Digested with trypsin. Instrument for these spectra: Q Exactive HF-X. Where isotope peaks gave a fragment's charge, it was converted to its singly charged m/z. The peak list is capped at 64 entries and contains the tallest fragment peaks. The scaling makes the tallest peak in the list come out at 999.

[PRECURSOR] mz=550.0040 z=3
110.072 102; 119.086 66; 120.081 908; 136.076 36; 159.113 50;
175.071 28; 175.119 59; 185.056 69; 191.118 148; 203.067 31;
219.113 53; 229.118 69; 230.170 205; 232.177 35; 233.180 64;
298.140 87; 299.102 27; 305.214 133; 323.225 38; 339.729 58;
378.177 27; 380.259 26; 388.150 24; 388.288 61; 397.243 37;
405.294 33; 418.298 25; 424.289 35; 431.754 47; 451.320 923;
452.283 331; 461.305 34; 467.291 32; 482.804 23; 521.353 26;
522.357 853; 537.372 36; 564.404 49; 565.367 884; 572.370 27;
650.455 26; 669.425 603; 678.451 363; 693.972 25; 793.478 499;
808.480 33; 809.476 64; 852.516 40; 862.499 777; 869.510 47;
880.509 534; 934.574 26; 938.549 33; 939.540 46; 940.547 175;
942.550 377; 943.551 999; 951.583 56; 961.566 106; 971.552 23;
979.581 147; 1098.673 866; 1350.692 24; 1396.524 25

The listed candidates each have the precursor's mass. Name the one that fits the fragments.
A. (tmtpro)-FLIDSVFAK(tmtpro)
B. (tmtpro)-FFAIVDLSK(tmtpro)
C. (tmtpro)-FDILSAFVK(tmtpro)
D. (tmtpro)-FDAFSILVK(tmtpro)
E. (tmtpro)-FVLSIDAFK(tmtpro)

Candidate A.

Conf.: secure, 99%
Interpreted peaks: 451.320 y1+, 522.357 y2+, 669.425 y3+, 452.283 b1+, 565.367 b2+, 678.451 b3+, 793.478 b4+, 880.509 b5+, 979.581 b6+, 862.499 b5-H2O+, 961.566 b6-H2O+, 424.289 a1+, 537.372 a2+, 650.455 a3+, 852.516 a5+, 951.583 a6+, 175.071 int. DS-CO, 185.056 int. DS-H2O, 191.118 int. FA-CO, 203.067 int. DS, 219.113 int. FA, 229.118 int. ID, 120.081 imm. F, 305.214 whole tag